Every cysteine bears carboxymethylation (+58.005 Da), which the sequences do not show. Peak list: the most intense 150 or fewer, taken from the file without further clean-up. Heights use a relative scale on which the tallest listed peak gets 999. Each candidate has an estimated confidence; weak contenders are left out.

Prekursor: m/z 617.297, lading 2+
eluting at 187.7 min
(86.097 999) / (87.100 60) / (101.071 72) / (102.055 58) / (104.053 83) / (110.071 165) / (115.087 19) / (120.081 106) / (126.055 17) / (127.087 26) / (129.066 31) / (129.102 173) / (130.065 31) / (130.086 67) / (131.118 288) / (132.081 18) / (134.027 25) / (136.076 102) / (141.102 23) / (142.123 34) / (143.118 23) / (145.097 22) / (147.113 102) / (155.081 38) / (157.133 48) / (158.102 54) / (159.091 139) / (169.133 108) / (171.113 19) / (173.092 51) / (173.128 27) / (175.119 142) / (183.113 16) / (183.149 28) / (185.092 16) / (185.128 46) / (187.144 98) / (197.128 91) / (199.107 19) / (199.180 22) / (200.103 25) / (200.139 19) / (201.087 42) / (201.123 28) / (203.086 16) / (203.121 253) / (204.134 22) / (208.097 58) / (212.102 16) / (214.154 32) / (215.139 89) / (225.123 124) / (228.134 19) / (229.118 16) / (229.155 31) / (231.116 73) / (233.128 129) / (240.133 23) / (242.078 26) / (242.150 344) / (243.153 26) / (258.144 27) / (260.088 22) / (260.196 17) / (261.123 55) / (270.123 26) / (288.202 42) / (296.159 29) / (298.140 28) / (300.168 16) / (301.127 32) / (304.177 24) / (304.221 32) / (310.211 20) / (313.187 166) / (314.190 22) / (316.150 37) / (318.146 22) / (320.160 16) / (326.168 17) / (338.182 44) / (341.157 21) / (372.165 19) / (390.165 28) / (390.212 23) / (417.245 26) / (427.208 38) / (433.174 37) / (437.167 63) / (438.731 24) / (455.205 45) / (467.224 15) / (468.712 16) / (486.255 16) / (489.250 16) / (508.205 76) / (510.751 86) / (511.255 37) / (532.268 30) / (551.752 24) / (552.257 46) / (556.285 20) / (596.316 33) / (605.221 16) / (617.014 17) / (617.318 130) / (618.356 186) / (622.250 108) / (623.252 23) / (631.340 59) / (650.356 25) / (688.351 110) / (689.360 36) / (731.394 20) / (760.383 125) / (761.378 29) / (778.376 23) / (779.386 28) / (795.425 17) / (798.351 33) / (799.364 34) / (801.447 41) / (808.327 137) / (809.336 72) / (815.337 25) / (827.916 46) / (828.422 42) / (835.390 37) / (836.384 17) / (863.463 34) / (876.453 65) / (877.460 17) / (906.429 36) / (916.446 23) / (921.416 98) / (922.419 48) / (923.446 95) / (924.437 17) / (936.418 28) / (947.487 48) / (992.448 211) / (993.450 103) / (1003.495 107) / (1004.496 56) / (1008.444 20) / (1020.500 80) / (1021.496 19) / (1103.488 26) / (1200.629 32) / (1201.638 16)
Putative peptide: LQALWNACEK
Probability correct: 0.90
Other contenders: none
Mods: only the fixed ones | Molecular formula: C54H84N14O17S | Monoisotopic mass: 1232.5860 Da | Explained intensity: 39% | Bonds covered: 7 of 9 | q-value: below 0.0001 | Precursor neutral mass: 1232.579 Da
Assigned peaks:
147.113	y1 +K
437.167	y3 +CE
508.205	y4 +A
622.250	y5 +N
808.327	y6 +W
921.416	y7 +L
992.448	y8 +A
242.150	b2 +LQ
313.187	b3 +A
129.102	y1-H2O
130.086	y1-NH3
258.144	y2-H2O
605.221	y5-NH3
1103.488	y9-NH3
551.752	y9-H2O²⁺
225.123	b2-NH3
296.159	b3-NH3
214.154	a2
372.165	internal-WNA
86.097	L/I immonium
101.071	Q immonium
102.055	E immonium
159.091	W immonium
87.100	L/I immonium iso1
243.153	b2 iso1
314.190	b3 iso1
623.252	y5 iso1
809.336	y6 iso1
922.419	y7 iso1
993.450	y8 iso1
Apparently also in the isolation window: LTPYEVDELR, 2+, precursor 617.82. Ions: y1 175.119, b2 215.139, y2 288.202, y3 417.245, y4 532.268, y5 631.340, y6 760.383, y7 923.446, y8 1020.500

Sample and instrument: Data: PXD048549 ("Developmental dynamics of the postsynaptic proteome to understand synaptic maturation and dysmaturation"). Species in the dataset: Callithrix jacchus and Mus musculus. Experimental condition: health: normal; time: adult; extract: postsynaptic density fraction. Proteolysis: trypsin. Measured on Q Exactive HF-X (HCD).